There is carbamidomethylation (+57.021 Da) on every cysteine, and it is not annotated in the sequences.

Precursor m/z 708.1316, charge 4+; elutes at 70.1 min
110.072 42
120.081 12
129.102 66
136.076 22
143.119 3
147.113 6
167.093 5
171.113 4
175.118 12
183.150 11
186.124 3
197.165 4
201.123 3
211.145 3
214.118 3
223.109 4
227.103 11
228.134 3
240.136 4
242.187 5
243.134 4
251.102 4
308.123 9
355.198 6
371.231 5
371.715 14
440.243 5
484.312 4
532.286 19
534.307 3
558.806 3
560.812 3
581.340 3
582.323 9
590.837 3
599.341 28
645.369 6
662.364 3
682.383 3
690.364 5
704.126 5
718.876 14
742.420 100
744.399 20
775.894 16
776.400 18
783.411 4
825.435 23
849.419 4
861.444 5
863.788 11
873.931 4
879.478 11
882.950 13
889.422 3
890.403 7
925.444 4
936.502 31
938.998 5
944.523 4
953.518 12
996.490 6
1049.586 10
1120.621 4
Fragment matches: 110.07 (H immonium) | 143.12 (int IG-CO) | 171.11 (int IG) | 175.12 (y1) | 183.15 (int PL-CO) | 186.12 (int NV-CO) | 211.15 (int PL) | 214.12 (int NV) | 227.10 (int PE) | 228.13 (int IN) | 242.19 (b2) | 243.13 (int LE) | 355.20 (int PEK) | 371.23 (b3) | 371.72 (y8^2+) | 440.24 (y9^2+) | 484.31 (b4) | 532.29 (y6) | 560.81 (y12^2+) | 582.32 (int PEKIN) | 590.84 (b10^2+) | 599.34 (b5) | 645.37 (y7) | 690.36 (y15^2+) | 718.88 (y16^2+) | 742.42 (y8) | 744.40 (y23^3+) | 775.89 (y17^2+) | 776.40 (y17^2+ isotope) | 825.44 (b7) | 873.93 (y19-NH3^2+) | 879.48 (y9) | 936.50 (y10) | 939.00 (y20^2+) | 953.52 (b8) | 1049.59 (y11) | 1120.62 (y12)
Peptide: KLELDPEKINVNGGAMAIGHPLGATGAR (prob. 99%)
Modifications: none | Formula: C122H205N37O38S | Calculated mass: 2828.4967 Da | Precursor mass error: +0.2 ppm | Intensity explained: 69% | Cleavages seen: 18 of 27 | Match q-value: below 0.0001 | Species: Solanum lycopersicum | Precursor neutral mass: 2828.497 Da | Order taken from the database: K1-L2, P6-E7, I9-N10, G14-M16, G23-A27

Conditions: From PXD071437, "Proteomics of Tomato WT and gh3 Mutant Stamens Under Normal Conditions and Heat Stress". Sample origin: Solanum lycopersicum. Sample conditions: strain: Micro-Tom; material: stamens from 10 mm floral buds. The digesting enzyme was trypsin. The experiment used Q Exactive as its mass spectrometer.